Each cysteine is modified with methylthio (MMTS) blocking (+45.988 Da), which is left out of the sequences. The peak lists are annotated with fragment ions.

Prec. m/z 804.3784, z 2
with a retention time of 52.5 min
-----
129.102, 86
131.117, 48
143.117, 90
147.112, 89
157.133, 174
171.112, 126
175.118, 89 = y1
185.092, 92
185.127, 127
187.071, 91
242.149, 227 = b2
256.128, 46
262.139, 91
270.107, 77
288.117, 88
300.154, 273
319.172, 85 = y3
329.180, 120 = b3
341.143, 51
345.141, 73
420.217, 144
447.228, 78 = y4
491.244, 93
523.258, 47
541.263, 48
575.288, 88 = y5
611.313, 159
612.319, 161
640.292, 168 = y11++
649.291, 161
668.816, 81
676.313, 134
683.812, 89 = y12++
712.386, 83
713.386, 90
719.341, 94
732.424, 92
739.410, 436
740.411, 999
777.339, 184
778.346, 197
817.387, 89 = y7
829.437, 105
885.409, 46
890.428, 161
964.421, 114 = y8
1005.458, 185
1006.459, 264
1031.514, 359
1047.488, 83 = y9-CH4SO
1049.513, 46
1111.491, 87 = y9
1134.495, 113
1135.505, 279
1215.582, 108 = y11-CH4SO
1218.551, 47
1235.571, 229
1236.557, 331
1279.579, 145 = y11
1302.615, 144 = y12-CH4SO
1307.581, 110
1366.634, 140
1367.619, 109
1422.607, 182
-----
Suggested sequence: LQSPAFM(+15.99)NQQQSGR (90%)
Chemical formula: C66H106N22O23S; Mass error: -6.2 ppm; Intensity explained: 19%; Backbone bonds with an ion: 9 of 13; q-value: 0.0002; From protein: Peroxisomal targeting signal receptor (PEX5, P35056); Protein positions: 178-191; Organism: Saccharomyces cerevisiae; Observed mass: 1606.742 Da; Stretches of unproven order: L1-Q2, P4-A5, N8-Q9, S12-G13

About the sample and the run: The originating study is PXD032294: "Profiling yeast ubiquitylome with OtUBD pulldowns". Source organism: Saccharomyces cerevisiae. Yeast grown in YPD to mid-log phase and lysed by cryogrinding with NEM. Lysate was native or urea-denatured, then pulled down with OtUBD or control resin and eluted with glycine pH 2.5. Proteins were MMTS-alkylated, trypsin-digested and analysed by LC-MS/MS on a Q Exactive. The sample: material: whole cell lysate, affinity pulldown eluate; medium: YPD; time: mid-exponential phase. Cleaved with trypsin. The data come from Q Exactive.